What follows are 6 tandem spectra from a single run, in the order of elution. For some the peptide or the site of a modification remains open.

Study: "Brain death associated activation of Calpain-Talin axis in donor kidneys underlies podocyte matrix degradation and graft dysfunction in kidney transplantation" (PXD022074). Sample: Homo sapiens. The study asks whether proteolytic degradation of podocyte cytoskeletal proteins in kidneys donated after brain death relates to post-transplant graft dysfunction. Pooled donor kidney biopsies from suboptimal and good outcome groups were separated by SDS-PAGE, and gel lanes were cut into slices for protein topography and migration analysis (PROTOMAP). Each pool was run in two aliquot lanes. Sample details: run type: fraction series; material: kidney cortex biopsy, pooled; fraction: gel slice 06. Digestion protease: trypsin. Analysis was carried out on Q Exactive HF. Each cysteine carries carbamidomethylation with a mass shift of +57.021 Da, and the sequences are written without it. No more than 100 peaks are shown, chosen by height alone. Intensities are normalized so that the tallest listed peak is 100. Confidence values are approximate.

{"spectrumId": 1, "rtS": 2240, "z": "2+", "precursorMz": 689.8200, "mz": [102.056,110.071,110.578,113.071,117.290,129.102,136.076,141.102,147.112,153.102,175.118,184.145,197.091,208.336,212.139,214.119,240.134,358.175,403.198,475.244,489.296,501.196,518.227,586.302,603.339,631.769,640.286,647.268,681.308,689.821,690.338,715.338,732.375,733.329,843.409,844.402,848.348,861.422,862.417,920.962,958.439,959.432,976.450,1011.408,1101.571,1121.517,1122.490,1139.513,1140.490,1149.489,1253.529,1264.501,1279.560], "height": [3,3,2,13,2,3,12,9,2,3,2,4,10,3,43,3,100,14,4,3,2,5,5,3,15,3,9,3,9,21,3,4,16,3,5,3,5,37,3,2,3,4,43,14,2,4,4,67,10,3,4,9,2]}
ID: unidentified
Observed mass: 1377.625 Da

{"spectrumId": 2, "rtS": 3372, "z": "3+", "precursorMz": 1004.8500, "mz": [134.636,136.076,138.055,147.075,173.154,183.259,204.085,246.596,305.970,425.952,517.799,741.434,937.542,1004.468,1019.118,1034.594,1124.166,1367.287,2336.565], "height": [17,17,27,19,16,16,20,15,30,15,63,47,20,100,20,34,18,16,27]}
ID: SGIDFGSLLKKDNEESEQPPVPGTPTLR isolated at M+1
Est. probability: 50%
Could also be: SGIDFGSLLKKDN(deam)EESEQPPVPGTPTLR [10%]; anything else [40%]
Observed mass: 3011.528 Da (M+1 peak)
Ion assignments (top candidate): 517.80 y10^2, 741.43 y7, 1034.59 y10, 937.54 y9

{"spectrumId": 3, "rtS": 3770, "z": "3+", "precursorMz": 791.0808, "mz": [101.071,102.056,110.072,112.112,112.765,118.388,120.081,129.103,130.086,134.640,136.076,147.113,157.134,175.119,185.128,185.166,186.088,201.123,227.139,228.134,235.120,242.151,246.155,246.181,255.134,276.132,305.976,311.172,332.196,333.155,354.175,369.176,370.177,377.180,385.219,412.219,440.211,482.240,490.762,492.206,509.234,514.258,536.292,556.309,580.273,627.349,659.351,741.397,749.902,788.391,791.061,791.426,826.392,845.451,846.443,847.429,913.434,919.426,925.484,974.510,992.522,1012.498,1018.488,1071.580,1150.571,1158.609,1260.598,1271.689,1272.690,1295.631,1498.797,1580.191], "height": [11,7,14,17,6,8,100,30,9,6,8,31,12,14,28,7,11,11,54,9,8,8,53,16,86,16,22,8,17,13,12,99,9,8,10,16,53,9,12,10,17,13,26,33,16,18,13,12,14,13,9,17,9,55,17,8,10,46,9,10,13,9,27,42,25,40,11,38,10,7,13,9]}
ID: (+26)-LDNASAFQGAVISPHYDSLLVK
Est. probability: 40%
Could also be: anything else [60%]
Observed mass: 2370.221 Da
Ion assignments: 120.08 imm. F, 369.18 b3, 255.13 b2, 227.14 a2, 440.21 b4, 1071.58 y9, 1158.61 y10, 1271.69 y11, 147.11 y1, 129.10 y1-H2O, 536.29 y9^2, 627.35 y11-H2O^2, 112.11 a1, 509.23 b5-H2O, 580.27 b6-H2O, 412.22 a4, 246.18 y2, 276.13 int. FQ, 110.07 imm. H, 749.90 y14^2, 333.16 int. FQG, 1498.80 y14, 741.40 y14-NH3^2, 101.07 imm. Q, 201.12 int. IS, 186.09 int. NA, 974.51 y8, 1272.69 y11 iso1, 130.09 y1-NH3, 228.13 int. GAV, 370.18 b3 iso1, 377.18 int. ASAF, 235.12 int. PH, 136.08 imm. Y

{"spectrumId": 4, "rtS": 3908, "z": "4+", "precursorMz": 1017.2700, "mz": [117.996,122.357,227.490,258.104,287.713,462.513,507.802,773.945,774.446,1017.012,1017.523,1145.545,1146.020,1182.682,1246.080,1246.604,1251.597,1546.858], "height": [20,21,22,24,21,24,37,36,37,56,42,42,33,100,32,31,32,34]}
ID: RVEDESLDNTWLNRTDTMIQTPGPLPAPQLTSTVLR isolated at M+1
Est. probability: 35%
Could also be: RVEDESLDN(deam)TWLNRTDTMIQTPGPLPAPQLTSTVLR [10%]; RVEDESLDNTWLN(deam)RTDTMIQTPGPLPAPQLTSTVLR [10%]; anything else [45%]
Observed mass: 4065.051 Da (M+1 peak)
Ion assignments (top candidate): 1182.68 y11, 1145.55 b19^2, 507.80 y9^2, 774.45 y15^2 iso1, 773.95 y15^2, 1251.60 b21-NH3^2

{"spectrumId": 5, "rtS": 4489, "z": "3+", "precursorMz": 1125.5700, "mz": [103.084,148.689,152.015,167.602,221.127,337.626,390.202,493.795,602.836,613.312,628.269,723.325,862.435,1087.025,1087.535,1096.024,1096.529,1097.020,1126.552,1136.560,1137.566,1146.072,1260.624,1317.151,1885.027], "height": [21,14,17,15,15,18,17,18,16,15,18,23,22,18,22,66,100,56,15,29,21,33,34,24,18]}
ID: SYTFELLTQVPSSILDLVDDHHGSTGGQTVR isolated at M+2
Est. probability: 30%
Could also be: SYTFELLTQ(deam)VPSSILDLVDDHHGSTGGQTVR isolated at M+1 [25%]; SYTFELLTQVPSSILDLVDDHHGSTGGQ(deam)TVR isolated at M+1 [5%]; anything else [40%]
Observed mass: 3373.688 Da (M+2 peak)
Ion assignments (top candidate): 1096.53 y21^2 iso1, 1096.02 y21^2, 1136.56 y11, 723.33 b6-H2O, 1087.54 y21-H2O^2 iso1, 862.44 y9, 1137.57 y11 iso1, 628.27 b5, 1087.03 y21-H2O^2, 390.20 int. FEL

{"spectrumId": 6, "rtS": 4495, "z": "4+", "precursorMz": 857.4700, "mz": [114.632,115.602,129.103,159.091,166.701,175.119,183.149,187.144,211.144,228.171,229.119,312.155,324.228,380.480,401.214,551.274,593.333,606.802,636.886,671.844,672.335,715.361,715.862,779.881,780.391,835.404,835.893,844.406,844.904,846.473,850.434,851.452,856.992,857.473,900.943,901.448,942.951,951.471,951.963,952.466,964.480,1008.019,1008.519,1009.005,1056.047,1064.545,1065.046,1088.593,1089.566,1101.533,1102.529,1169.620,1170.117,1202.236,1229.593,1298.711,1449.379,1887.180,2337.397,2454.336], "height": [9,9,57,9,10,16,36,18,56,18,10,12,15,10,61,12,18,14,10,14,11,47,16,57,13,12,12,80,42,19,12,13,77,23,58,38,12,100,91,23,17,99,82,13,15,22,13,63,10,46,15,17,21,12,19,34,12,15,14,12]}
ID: VKIVYQDLEPLILTIEESIQHNSSFKPER isolated at M+1
Est. probability: 99%
Modified residues: none; Bonds covered: 18 of 28; Protein: Aldehyde oxidase (AOX1, Q06278); Protein positions: 693-721; Taxon: Homo sapiens; Observed mass: 3425.851 Da (M+1 peak)
Ion assignments: 951.47 y16^2, 1008.02 y17^2, 1008.52 y17^2 iso1, 844.41 y14^2, 1088.59 b9, 401.21 y3, 900.94 y15^2, 779.88 y13^2, 211.14 b2-NH3, 715.36 y12^2, 1101.53 y9, 844.90 y14^2 iso1, 901.45 y15^2 iso1, 1298.71 b11, 1064.55 y18^2, 1170.12 y20^2 iso1, 1229.59 y10, 846.47 b7, 228.17 b2, 593.33 b10^2, 964.48 y8, 1169.62 y20^2, 715.86 y12^2 iso1, 175.12 y1, 1056.05 y18-NH3^2, 1102.53 y9 iso1, 324.23 b3-NH3, 606.80 y10-NH3^2, 671.84 y11^2, 1065.05 y18^2 iso1, 942.95 y16-NH3^2, 835.40 y14-H2O^2, 551.27 y9^2, 835.89 y14-NH3^2, 850.43 y7, 672.34 y17^3, 229.12 int. DL